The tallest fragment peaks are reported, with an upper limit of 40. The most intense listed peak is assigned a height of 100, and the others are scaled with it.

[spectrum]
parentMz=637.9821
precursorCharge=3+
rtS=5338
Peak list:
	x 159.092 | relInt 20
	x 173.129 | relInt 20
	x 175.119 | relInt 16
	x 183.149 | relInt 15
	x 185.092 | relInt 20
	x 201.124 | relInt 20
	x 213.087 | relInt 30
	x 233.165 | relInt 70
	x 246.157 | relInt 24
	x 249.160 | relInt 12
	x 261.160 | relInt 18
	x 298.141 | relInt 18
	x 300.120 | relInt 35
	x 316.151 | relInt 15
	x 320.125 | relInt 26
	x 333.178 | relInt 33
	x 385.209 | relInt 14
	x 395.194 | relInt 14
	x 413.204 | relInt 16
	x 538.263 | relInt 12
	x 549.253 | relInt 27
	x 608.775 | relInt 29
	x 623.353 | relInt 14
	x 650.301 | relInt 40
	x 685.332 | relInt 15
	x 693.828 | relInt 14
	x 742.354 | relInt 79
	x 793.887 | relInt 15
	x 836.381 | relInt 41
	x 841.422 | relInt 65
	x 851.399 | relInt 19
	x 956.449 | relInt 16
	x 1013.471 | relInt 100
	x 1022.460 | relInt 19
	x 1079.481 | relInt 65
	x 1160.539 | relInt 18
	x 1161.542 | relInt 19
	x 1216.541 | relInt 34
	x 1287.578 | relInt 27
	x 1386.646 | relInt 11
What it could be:
1) LPDSIVAHGWWTSEGEK 0.99
PTMs: none
Molecular formula: C87H126N22O27
Calculated monoisotopic mass: 1910.9163 Da
Precursor error: +4.3 ppm
Matched intensity: 53%
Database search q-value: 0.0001
Source protein: Methionine--tRNA ligase (metG, Q8RE57)
Residues: 282-298
Organism: Fusobacterium nucleatum
Measured neutral mass: 1910.924 Da
Residues the ladder does not order: L1-P2, S13-E14, G15-K17
Identified fragments: 159.092 W immonium, 173.129 internal-SI-CO, 183.149 a2, 185.092 internal-PD-CO, 201.124 internal-SI, 213.087 internal-PD, 300.120 internal-PDS, 316.151 y3-NH3, 333.178 y3, 385.209 a4, 395.194 b4-H2O, 413.204 b4, 549.253 y5, 608.775 y10^2+, 650.301 y6, 693.828 y12^2+, 793.887 y14^2+, 836.381 y7, 851.399 y15^2+, 1022.460 y8, 1079.481 y9, 1216.541 y10, 1287.578 y11, 1386.646 y12
Apparently also in the isolation window: LFGDVGFYEAR (2+), giving 175.119 y1, 246.157 y2, 261.160 b2, 538.263 y4, 685.332 y5, 742.354 y6, 841.422 y7, 956.449 y8, 1013.471 y9, 1160.539 y10

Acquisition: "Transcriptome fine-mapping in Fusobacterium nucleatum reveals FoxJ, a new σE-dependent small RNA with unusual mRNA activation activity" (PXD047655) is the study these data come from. Organism of origin: Fusobacterium nucleatum subsp. nucleatum ATCC 23726. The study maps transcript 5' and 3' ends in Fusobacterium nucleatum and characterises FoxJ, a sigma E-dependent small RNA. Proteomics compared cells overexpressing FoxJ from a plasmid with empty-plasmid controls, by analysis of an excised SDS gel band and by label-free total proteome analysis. The sample: strain: ATCC 23726; material: cells; genome: NZ_CP028109.1. Proteins were proteolysed with trypsin. Instrument and fragmentation method: Orbitrap Fusion, HCD.